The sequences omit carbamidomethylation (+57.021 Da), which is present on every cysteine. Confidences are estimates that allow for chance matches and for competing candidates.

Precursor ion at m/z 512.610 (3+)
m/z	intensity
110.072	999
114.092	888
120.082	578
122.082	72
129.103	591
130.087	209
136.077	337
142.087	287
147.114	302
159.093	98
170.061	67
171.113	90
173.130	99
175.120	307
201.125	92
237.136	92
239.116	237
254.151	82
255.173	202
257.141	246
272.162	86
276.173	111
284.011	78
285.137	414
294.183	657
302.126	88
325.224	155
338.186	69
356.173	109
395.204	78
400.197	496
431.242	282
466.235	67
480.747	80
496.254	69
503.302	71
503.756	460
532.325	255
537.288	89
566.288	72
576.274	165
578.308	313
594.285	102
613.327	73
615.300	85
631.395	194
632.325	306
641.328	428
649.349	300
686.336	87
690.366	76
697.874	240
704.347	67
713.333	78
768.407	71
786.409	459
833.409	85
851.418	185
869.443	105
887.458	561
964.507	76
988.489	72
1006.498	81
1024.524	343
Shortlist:
  (+42.01)-VLGTVHTHAFHFK - very strong, 99%
Formula: C73H106N20O17
Monoisotopic mass: 1534.8045 Da
Protein match: Amine oxidase [copper-containing] 2 (AOC2, O75106)
Annotated peaks:
110.072	H immonium
114.092	a1
294.183	y2
129.103	y1-H2O
120.082	F immonium
887.458	y7
503.756	y8-H2O^2+
786.409	y6
641.328	y11^2+
285.137	internal-FH
1024.524	y8
578.308	y4
632.325	y5-NH3
147.114	y1
649.349	y5
142.087	b1
431.242	y3
257.141	internal-FH-CO
697.874	y12^2+
239.116	internal-HT
130.087	y1-NH3
255.173	b2
276.173	y2-H2O
356.173	internal-HAF
869.443	y7-H2O
173.130	internal-TV-CO
201.125	internal-TV
237.136	internal-VH
171.113	internal-LG
272.162	internal-LGT
254.151	internal-LGT-H2O
1006.498	y8-H2O
395.204	internal-GTVH
338.186	internal-TVH

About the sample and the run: This sample is of Homo sapiens origin. Proteins were subjected to digestion with trypsin. MS2 fragmentation method: HCD.